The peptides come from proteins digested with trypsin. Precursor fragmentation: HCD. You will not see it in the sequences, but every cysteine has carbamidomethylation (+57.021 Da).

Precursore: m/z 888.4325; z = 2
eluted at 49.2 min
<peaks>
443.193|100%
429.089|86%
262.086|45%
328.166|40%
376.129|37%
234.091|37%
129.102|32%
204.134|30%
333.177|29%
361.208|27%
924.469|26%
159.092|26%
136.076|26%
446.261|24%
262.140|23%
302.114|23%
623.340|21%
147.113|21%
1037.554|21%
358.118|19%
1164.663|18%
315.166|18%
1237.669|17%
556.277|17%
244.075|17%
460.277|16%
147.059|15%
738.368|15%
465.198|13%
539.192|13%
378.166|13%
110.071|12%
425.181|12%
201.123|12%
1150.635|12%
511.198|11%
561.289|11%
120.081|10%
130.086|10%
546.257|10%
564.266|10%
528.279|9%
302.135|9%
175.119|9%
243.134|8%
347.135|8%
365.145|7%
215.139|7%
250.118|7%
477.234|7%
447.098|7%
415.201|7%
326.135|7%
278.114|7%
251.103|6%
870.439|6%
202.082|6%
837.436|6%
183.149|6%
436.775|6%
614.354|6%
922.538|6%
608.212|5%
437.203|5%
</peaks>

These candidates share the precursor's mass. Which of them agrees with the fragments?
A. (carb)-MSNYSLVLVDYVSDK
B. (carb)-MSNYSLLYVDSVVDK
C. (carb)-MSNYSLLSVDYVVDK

The answer is (carb)-MSNYSLLSVDYVVDK, option C.

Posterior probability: 0.99
Explained peaks: y1-H2O = 129.102; y1-NH3 = 130.086; imm(Y) = 136.076; a1 = 147.059; y1 = 147.113; a2 = 234.091; b2-H2O = 244.075; b2 = 262.086; y2 = 262.140; internal-SVD = 302.135; internal-SNY-H2O = 347.135; b3-H2O = 358.118; y3 = 361.208; internal-SNY = 365.145; b3 = 376.129; internal-VDY = 378.166; y4 = 460.277; internal-SVDY = 465.198; internal-VDYV = 477.234; a4 = 511.198; b4 = 539.192; b5-H2O = 608.212; y5 = 623.340; y6 = 738.368; y7 = 837.436; y8 = 924.469; y9 = 1037.554; y10 = 1150.635; y11 = 1237.669